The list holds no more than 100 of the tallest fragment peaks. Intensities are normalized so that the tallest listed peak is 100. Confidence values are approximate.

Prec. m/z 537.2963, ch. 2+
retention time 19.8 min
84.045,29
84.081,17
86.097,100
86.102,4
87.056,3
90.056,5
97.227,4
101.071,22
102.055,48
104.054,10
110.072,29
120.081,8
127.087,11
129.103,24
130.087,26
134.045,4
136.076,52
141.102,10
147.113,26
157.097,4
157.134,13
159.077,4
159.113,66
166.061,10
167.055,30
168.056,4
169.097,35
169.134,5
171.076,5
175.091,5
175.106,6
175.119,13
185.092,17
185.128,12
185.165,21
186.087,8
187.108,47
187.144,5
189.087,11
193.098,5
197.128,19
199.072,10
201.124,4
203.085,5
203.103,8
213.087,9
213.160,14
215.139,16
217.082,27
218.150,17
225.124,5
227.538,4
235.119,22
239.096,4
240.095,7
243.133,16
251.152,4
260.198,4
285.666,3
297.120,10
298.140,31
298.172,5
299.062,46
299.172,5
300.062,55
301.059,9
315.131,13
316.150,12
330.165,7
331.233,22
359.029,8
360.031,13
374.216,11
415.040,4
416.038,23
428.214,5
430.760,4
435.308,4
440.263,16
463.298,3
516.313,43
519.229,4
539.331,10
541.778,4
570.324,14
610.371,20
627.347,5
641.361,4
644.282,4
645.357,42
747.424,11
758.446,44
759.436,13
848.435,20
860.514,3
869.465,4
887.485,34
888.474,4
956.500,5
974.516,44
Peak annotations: y1 +K 147.113, y2 +A 218.150, y3 +L 331.233, y5 +GQ 516.313, y6 +E 645.357, y7 +L 758.446, y8 +E 887.485, y9 +S 974.516, b2 +VS 187.108, b3 +E 316.150, y1-H2O 129.103, y1-NH3 130.087, y2-NH3 201.124, y6-H2O 627.347, y8-H2O 869.465, y9-H2O 956.500, b2-H2O 169.097, b3-H2O 298.140, a2 159.113, internal EGQ-H2O 297.120, internal GQL 299.172, internal EGQ 315.131, internal SEL 330.165, internal LEGQ 428.214, imm. E-H2O 84.045, imm. K-NH3 84.081, imm. L/I 86.097, imm. Q 101.071, imm. E 102.055
Potential peptides: {"VSELEGQLAK": "99%"}
Chemical formula: C46H80N12O17
Explained intensity: 49%
Protein's organism: Myxococcus xanthus
Order taken from the database: G6-Q7

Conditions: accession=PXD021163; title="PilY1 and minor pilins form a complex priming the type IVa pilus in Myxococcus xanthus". The sample comes from Myxococcus xanthus DK 1622. Protease: trypsin. Spectra were acquired on Q Exactive.